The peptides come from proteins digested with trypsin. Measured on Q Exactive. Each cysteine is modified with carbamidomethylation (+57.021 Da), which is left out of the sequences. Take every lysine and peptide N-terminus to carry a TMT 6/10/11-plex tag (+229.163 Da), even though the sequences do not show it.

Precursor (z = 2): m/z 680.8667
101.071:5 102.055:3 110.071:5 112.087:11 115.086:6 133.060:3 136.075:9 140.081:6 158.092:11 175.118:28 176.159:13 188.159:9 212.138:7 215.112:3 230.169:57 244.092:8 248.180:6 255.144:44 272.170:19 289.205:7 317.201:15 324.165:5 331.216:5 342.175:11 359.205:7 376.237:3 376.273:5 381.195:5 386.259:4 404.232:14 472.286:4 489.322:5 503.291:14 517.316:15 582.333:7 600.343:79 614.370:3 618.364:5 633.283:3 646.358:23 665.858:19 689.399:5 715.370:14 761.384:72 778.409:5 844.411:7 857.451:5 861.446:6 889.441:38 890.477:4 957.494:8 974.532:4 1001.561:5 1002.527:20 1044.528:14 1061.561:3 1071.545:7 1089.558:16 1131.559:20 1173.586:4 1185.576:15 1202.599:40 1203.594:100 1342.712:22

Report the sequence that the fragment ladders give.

Precursor m/z = 680.8667, charge = 2+, neutral mass = 1359.719 Da.

y ladder (C-terminus first), start = water + proton (19.018):
y1 175.118: +156.100 = R
y2 272.170: +97.052 = P
y3 359.205: +87.035 = S
y4 472.286: +113.081 = L/I
y5 600.343: +128.057 = Q
y6 715.370: +115.027 = D
y7 844.411: +129.041 = E
y8 957.494: +113.083 = L/I
y9 1044.528: +87.034 = S
Difference between MH+ and the last y ion: 316.20 = S with the terminal +229.16

Series: b; read from: N-terminus; start: a proton (1.007):
b1 317.201: +316.194 = S with the terminal +229.16
b2 404.232: +87.031 = S
b3 517.316: +113.084 = L/I
b4 646.358: +129.042 = E
b5 761.384: +115.026 = D
b6 889.441: +128.057 = Q
b7 1002.527: +113.086 = L/I
b8 1089.558: +87.031 = S
How far from the last b ion to MH+ minus water? 253.16 = tentatively P + R, order unknown

Peptide match SSLEDQLSPR; calc. mass 1359.720 Da. The mass differences alone cannot distinguish L from I.

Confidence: 99%
Peak annotations:
ion	m/z
imm(Q)	101.071
imm(E)	102.055
imm(R-NH3)	112.087
y1-NH3	158.092
y1	175.118
tag ion	230.169
int. DQ	244.092
y2-NH3	255.144
y2	272.170
a1	289.205
b1	317.201
y3-NH3	342.175
y3	359.205
a2	376.237
b2	404.232
y4	472.286
a3	489.322
b3	517.316
y5-H2O	582.333
y5	600.343
a4	618.364
b4	646.358
y6	715.370
b5	761.384
y7	844.411
a6	861.446
b6	889.441
y8	957.494
a7	974.532
b7	1002.527
y9	1044.528
a8	1061.561
b8-H2O	1071.545
b8	1089.558